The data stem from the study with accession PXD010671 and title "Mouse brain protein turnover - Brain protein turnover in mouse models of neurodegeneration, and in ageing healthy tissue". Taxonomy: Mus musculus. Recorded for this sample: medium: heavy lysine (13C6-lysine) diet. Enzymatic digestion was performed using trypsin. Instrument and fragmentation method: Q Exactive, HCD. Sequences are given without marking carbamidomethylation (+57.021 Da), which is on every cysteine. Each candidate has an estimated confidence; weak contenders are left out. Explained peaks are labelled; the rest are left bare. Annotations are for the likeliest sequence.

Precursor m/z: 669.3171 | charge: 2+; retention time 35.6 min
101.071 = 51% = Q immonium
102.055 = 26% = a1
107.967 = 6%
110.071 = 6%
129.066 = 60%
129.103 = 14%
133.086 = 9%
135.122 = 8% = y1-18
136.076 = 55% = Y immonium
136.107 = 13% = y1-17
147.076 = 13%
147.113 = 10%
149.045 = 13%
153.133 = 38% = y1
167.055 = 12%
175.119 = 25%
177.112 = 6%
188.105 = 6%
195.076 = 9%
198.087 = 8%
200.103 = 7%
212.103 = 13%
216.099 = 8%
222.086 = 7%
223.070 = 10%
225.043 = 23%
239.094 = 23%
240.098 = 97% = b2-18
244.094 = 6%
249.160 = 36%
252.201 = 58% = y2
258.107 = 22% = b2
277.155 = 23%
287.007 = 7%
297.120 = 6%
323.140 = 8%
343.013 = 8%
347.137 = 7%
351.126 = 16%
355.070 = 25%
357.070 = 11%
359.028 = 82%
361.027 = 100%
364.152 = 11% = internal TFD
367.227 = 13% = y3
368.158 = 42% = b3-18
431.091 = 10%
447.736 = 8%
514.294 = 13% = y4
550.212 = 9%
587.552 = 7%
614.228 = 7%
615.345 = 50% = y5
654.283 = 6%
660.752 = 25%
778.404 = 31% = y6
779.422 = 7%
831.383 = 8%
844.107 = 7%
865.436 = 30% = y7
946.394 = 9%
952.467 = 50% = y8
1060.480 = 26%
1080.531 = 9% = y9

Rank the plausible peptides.
#1 EQQSSYTFDVK[+6.0201] | 99%

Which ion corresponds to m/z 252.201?
Peak at m/z 252.201, assigned y2: the last 2 residues (VK), charge 1+.

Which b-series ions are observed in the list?
b2.